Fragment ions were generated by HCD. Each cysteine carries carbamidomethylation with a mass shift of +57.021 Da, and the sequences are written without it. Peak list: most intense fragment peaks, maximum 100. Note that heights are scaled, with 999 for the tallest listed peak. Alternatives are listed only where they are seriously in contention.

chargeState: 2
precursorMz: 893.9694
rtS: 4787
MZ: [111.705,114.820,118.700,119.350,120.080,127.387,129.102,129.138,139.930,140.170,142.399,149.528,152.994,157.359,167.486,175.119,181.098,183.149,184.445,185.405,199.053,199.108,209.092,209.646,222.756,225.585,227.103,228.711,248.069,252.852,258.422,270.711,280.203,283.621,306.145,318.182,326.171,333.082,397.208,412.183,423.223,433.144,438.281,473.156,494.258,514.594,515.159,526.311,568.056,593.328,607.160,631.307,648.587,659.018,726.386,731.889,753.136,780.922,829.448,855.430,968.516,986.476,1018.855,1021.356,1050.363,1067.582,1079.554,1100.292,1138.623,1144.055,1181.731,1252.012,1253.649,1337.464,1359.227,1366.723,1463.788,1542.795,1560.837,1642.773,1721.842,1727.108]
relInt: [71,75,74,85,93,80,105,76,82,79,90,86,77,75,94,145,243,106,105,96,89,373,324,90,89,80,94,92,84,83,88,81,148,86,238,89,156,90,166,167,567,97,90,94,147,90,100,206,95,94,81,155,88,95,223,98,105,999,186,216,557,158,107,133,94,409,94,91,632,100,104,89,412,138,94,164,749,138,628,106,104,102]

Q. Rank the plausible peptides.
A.
- EPPPLDAVIEAEHTLR (secure)

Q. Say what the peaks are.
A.
m/z 175.119: y1
m/z 199.108: a2
m/z 209.092: b2-H2O
m/z 227.103: b2
m/z 306.145: b3-H2O
m/z 326.171: int PLD
m/z 397.208: int PLDA
m/z 423.223: int PPLD
m/z 494.258: int PPLDA
m/z 526.311: y4
m/z 593.328: int PPLDAV
m/z 631.307: b6-H2O
m/z 726.386: y6
m/z 780.922: y14++
m/z 829.448: y15++
m/z 855.430: y7
m/z 968.516: y8
m/z 1067.582: y9
m/z 1138.623: y10
m/z 1253.649: y11
m/z 1366.723: y12
m/z 1463.788: y13
m/z 1560.837: y14

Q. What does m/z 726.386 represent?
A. At m/z 726.386: y6, corresponding to the last 6 residues (AEHTLR), charge 1+.

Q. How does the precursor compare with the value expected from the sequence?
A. The calculated m/z comes out at 893.9703, for an error of -1.0 ppm.

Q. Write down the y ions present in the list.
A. y1, y4, y6, y7, y8, y9, y10, y11, y12, y13, y14 and y15.

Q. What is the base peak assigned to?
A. The peak at m/z 780.922 comes from y14++, that is, the last 14 residues (PPLDAVIEAEHTLR), charge 2+.